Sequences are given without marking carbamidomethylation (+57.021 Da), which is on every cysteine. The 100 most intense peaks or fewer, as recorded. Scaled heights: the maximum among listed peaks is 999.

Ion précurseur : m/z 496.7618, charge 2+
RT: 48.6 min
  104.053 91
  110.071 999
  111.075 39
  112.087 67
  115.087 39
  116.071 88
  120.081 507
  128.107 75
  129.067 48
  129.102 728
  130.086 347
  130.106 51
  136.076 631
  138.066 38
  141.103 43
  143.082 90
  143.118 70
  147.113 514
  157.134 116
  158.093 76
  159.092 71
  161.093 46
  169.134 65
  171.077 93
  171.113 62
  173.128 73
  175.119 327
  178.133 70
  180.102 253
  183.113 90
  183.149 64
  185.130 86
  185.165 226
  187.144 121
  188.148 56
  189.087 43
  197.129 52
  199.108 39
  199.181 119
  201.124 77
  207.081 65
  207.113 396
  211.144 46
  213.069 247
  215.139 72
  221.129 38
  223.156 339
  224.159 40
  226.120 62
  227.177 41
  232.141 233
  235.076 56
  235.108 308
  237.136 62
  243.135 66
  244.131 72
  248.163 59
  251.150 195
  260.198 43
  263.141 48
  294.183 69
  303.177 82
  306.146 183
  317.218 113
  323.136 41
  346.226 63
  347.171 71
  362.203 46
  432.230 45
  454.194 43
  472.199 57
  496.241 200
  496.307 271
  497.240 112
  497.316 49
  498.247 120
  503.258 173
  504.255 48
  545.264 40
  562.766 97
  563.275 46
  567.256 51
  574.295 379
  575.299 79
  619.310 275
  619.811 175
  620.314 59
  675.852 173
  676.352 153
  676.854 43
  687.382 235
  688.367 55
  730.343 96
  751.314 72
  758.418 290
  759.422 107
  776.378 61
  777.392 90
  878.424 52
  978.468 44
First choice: AYALAAEAGR
ID confidence: secure
Competing matches: nothing close
Chemical formula: C43H69N13O14 | Monoisotopic mass: 991.5087 Da | Precursor mass error: +0.4 ppm | Explained intensity: 26% | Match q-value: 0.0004 | Residues whose order the peaks leave open: A1-Y2, A6-E7
Identified fragments: 112.09: immonium R-17, 136.08: immonium Y, 158.09: y1-17, 175.12: y1, 207.11: a2, 232.14: y2, 235.11: b2, 303.18: y3, 306.15: b3, 503.26: y5, 574.30: y6, 575.30: y6 isotope, 687.38: y7, 758.42: y8, 759.42: y8 isotope

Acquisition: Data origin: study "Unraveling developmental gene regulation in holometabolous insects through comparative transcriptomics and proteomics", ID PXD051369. The sample was sourced from Bombyx mori. The sample: material: whole animal; time: egg, freshly laid (white); stage: egg. enzyme=trypsin. Acquisition: HCD on Orbitrap Exploris 480.